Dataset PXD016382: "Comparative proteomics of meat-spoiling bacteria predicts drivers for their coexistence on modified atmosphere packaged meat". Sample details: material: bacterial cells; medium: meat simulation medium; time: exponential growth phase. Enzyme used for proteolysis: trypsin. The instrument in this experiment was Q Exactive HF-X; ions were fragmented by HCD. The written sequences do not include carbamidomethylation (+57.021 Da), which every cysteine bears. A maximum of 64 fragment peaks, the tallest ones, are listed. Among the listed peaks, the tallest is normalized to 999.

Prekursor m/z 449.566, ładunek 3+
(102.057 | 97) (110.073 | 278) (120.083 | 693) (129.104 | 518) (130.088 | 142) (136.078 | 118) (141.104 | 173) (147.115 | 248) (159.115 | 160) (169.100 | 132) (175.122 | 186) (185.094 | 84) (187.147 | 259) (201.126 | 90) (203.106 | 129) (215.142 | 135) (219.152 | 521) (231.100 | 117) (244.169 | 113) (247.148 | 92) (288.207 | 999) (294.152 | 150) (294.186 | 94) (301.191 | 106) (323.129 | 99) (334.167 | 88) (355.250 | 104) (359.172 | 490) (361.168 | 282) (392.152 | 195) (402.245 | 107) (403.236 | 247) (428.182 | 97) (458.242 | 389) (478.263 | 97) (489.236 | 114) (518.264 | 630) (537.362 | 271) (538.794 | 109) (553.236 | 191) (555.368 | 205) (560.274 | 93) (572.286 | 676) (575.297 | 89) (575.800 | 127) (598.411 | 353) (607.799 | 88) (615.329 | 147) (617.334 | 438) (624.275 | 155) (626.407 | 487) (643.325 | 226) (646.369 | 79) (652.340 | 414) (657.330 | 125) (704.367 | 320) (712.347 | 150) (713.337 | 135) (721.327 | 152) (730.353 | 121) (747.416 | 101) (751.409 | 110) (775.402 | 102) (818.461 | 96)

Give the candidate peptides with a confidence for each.
RSDVNASVDDLR
Est. probability: 99%

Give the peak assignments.
ion	m/z
y1	175.122
y2	288.207
b3	359.172
y3	403.236
b4	458.242
y4	518.264
b5	572.286
a6	615.329
y5	617.334
b6	643.325
y6	704.367
b7-H2O	712.347
b7-NH3	713.337
b7	730.353
y7	775.402
Probable co-eluting peptide: RVVISAPASGDM[Oxidation]K, 3+, precursor 449.58. Ions: y1 147.115, y2 294.152, b3 355.250, y5 553.236, b5 555.368, y6 624.275, b6 626.407, y7 721.327